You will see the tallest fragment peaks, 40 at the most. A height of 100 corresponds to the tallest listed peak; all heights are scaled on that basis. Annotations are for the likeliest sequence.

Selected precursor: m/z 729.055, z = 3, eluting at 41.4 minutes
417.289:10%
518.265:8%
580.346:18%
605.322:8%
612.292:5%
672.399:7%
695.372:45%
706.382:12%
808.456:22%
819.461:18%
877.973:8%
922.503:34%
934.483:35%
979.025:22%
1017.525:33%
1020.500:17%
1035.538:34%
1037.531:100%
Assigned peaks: 417.289 is y4 | 580.346 is y5 | 695.372 is y6 | 808.456 is y7 | 922.503 is y8 | 1037.531 is y9 | 877.973 is y15++ | 979.025 is y17++ | 672.399 is b6 | 819.461 is b7 | 934.483 is b8 | 1035.538 is b9 | 518.265 is b9++ | 1020.500 is y9-NH3 | 1017.525 is b9-H2O
Candidate sequences: {"DLTTKLFDTIDNLDYAAKK": "99%"}
PTMs: none
Elemental formula: C98H157N23O33
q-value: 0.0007
Precursor neutral mass: 2184.143 Da
Order not shown by the fragments: D1-L2, K5-L6, A16-K19

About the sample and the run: The sample was taken from Arabidopsis thaliana. Protein cleavage by trypsin. The spectra were recorded on Q Exactive.